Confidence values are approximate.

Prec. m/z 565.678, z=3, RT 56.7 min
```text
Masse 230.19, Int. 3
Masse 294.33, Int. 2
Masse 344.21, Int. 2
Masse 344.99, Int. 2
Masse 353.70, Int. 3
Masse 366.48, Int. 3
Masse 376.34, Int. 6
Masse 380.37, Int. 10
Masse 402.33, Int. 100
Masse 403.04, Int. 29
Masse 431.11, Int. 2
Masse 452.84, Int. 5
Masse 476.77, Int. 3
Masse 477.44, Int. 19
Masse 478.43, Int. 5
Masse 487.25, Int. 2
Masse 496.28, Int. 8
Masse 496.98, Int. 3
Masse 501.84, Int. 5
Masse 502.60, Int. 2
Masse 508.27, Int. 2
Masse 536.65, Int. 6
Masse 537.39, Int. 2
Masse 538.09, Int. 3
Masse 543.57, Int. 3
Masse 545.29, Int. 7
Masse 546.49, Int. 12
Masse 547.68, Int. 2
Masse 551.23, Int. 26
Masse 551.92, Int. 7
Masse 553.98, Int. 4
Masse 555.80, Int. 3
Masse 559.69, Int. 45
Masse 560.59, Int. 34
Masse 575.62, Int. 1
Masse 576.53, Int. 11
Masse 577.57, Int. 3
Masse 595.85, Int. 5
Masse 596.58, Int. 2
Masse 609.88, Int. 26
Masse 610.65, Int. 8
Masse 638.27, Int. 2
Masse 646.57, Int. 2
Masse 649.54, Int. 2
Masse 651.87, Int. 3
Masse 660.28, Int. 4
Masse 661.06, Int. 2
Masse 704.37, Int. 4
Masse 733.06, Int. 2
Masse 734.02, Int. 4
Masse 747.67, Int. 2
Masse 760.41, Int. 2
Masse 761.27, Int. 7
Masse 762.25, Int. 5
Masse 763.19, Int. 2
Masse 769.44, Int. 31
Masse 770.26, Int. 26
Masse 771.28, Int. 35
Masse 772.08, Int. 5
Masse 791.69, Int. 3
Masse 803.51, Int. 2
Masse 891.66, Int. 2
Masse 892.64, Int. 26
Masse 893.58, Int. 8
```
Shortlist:
1. [+229.1629]-K[+229.1629]TDTSQVTK[+229.1629] (0.99)
Modified residues: a TMT 6/10/11-plex tag on the N-terminus, a TMT 6/10/11-plex tag on K1 and a TMT 6/10/11-plex tag on K9 | Formula: C65[13C]12H134N15[15N]3O23 | Calculated mass: 1694.0183 Da | Explained intensity: 37% | Measured neutral mass: 1694.012 Da | Order not shown by the fragments: K1-D3
Ions assigned: y1 376.34; y2 477.44; y3 576.53; y5 791.69; y6 892.64; b3++ 402.33; b4++ 452.84; b5++ 496.28; b7++ 609.88; y2 isotope 478.43; y3 isotope 577.57; y6 isotope 893.58

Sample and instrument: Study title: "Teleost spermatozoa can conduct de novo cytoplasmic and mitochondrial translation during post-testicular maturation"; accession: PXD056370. Sample source (organism): Sparus aurata. FACS-isolated cells or sperm lysed in SDS; FASP tryptic digestion; TMT 6-plex (whole cell) or 10-plex (nuclear) labelling; SCX or high-pH RP fractionation; nanoLC-MS/MS on LTQ-Orbitrap XL (CID/HCD) or Orbitrap Fusion Lumos (SPS-MS3). Protease: trypsin. The technique used to fragment the peptides was CID. Low-resolution MS/MS; allow 0.5 m/z on fragment masses.